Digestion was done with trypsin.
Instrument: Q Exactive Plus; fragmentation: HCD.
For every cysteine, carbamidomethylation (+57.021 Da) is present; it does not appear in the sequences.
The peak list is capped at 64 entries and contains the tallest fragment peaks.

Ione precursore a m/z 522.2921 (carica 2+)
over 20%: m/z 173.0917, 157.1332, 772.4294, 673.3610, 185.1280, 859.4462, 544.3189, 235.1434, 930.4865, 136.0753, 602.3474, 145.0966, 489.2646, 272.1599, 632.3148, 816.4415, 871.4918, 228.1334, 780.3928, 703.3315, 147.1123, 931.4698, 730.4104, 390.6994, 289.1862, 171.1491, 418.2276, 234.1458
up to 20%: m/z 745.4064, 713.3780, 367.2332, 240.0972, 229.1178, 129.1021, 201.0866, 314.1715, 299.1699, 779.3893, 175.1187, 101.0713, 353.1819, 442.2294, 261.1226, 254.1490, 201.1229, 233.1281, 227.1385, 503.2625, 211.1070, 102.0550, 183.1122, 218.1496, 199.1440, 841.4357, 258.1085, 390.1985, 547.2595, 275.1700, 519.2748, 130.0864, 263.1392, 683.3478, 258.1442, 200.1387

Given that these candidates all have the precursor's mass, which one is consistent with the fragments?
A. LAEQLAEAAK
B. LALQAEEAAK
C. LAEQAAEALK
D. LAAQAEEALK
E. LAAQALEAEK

The peptide is LAEQLAEAAK (A).

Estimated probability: 0.99
Peak annotations:
101.0713	immonium Q
102.0550	immonium E
129.1021	y1-H2O
130.0864	y1-NH3
147.1123	y1
157.1332	a2
185.1280	b2
200.1387	y2-H2O
201.1229	y2-NH3
218.1496	y2
272.1599	y3-NH3
289.1862	y3
314.1715	b3
418.2276	y4
442.2294	b4
489.2646	y5
602.3474	y6
713.3780	y7-NH3
730.4104	y7
841.4357	y8-H2O
859.4462	y8
930.4865	y9